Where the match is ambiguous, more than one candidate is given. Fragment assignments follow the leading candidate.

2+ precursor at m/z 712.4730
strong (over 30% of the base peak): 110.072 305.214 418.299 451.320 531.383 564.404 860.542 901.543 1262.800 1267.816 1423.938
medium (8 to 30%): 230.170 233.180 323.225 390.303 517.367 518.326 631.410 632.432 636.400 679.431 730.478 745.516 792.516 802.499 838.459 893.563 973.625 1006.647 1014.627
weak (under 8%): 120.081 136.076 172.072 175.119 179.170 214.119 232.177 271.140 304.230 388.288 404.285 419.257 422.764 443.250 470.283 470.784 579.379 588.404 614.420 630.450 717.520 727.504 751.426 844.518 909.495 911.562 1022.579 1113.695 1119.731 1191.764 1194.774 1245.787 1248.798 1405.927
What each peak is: tag ion = 305.214 | a1 = 390.303 | b1 = 418.299 | LTID internal = 443.250 | y1 = 451.320 | b2 = 531.383 | y2 = 564.404 | b3-H2O = 614.420 | b3 = 632.432 | y3 = 679.431 | a4 = 717.520 | b4-H2O = 727.504 | b4 = 745.516 | y4 = 792.516 | b5 = 860.542 | y5 = 893.563 | b6 = 973.625 | y6 = 1006.647 | prec = 1423.938
Putative IDs:
1. (+304.21)-ILTIDIK(+304.21) (confidence 99%)
Formula: C54[13C]14H120N10[15N]4O17
Monoisotopic mass: 1422.9307 Da
Intensity explained: 54%
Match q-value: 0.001
From protein: DnaJ homolog subfamily B member 4 isoform X1 (DNAJB4, A0A9F5IRT7)
Location: 201-207
Species: Python bivittatus
Stretches of unproven order: none

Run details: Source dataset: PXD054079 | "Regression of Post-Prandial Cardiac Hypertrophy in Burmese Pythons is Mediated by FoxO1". The sample material stems from Python bivittatus. Sample details: material: heart ventricle tissue; mixed: pooled feeding timepoints (TMT multiplex). Digestion enzyme: trypsin. Mass spectrometer: Q Exactive HF-X. Peaks come from MaxQuant's processed lists, in which most multiply charged fragments are given as 1+.